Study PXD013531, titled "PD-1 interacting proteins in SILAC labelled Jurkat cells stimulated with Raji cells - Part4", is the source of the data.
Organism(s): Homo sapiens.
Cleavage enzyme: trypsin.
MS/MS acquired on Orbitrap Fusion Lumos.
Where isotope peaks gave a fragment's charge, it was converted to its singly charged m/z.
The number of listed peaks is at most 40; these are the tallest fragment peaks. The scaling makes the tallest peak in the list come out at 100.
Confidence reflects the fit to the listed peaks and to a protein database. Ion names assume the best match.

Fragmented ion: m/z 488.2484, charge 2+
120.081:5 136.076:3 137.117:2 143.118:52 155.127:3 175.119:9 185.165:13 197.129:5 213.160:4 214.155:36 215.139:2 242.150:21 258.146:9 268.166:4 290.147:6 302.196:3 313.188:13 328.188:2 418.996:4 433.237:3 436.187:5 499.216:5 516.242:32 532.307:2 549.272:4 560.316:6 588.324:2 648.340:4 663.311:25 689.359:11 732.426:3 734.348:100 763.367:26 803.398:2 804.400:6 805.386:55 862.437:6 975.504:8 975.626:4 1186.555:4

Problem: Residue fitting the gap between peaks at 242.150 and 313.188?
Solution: The spacing of 71.038 matches alanine (A), whose residue mass is 71.037.

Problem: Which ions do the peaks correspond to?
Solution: 120.081 (imm F), 143.118 (a_1+), 175.119 (y_1+), 214.155 (a_2+), 242.150 (b_2+), 290.147 (y_2+), 313.188 (b_3+), 499.216 (y_4-NH3+), 516.242 (y_4+), 663.311 (y_5+), 734.348 (y_6+), 805.386 (y_7+)

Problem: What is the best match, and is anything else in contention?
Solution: [Carbamidomethyl]-LAAFPEDR
Probability correct: 85%
Also possible: anything else, probability 15%